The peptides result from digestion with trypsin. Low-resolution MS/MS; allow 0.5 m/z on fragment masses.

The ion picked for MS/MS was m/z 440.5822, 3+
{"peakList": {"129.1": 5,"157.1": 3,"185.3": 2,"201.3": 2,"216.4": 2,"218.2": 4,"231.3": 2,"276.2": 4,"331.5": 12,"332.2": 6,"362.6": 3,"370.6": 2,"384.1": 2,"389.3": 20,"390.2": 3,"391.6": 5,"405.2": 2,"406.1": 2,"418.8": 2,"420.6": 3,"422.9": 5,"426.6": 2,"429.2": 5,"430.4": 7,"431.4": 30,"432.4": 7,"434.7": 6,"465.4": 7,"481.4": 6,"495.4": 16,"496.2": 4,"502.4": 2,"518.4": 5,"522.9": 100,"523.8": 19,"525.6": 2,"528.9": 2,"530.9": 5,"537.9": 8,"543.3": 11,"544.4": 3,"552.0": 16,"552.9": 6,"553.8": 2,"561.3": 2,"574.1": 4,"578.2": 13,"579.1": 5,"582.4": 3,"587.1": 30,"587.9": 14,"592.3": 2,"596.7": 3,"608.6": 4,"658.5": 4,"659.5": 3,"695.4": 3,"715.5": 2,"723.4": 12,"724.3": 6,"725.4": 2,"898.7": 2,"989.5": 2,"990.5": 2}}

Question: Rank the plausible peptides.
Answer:
#1 FKDRDDLVIAK, 99%

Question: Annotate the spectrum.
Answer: 522.9 y9(2+); 587.1 y10(2+); 389.3 b6(2+); 495.4 b8(2+); 552.0 b9(2+); 578.2 y10-H2O(2+) or b10-H2O(2+); 331.5 y3 or b5(2+); 430.4 y4; 465.4 y8(2+); 129.1 y1-H2O; 276.2 b2; 658.5 y6; 218.2 y2; 989.5 b8

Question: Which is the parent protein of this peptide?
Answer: Protein disulfide-isomerase (A0A8W8IB15), residues 409 to 419 (not unique: other genes encoding it, 4).